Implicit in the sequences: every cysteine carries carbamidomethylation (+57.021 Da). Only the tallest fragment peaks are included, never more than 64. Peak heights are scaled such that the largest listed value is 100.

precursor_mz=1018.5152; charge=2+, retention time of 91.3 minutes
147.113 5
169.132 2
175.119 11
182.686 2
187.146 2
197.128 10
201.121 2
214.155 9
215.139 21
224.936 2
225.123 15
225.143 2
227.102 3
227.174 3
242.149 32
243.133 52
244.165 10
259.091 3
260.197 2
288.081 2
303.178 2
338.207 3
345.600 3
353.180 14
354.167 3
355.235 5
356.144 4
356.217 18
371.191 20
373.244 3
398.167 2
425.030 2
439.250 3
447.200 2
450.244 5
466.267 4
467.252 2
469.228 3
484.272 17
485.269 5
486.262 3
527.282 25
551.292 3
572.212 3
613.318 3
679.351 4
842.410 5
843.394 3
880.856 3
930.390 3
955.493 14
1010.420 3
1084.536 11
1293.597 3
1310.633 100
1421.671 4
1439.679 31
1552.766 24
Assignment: LELQLEPEELYQTFQR
Est. probability: 99%
Modifications: none | Calculated mass: 2035.0262 Da | Mass error: -5.1 ppm | Intensity explained: 79% | Backbone bonds with an ion: 13 of 15 | Protein: Elongation factor 2 (EEF2, P13639) | Taxon: Homo sapiens | Measured neutral mass: 2035.016 Da | Order taken from the database: L1-E2, P7-E8
Peak annotations: {"175.119": "y1", "214.155": "int LQ-CO", "215.139": "a2", "225.123": "b2-H2O", "227.102": "int EP", "242.149": "int LQ", "243.133": "b2", "259.091": "int EE", "303.178": "y2", "338.207": "b3-H2O", "353.180": "int ELQ-H2O", "355.235": "int LQL", "356.144": "int EPE", "356.217": "b3", "371.191": "int ELQ", "450.244": "y3", "466.267": "b4-H2O", "467.252": "b4-NH3", "469.228": "int LEPE", "484.272": "b4", "551.292": "y4", "679.351": "y5", "842.410": "y6", "955.493": "y7", "1084.536": "y8", "1293.597": "y10-NH3", "1310.633": "y10", "1421.671": "y11-H2O", "1439.679": "y11", "1552.766": "y12"}

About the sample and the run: Origin (species): Homo sapiens. Sample conditions: clinical group: rheumatoid arthritis; material: CD4+ T cells; treatment: tocilizumab; time: 4 months; method: LC-MS/MS Q Exactive. Fragmented by HCD.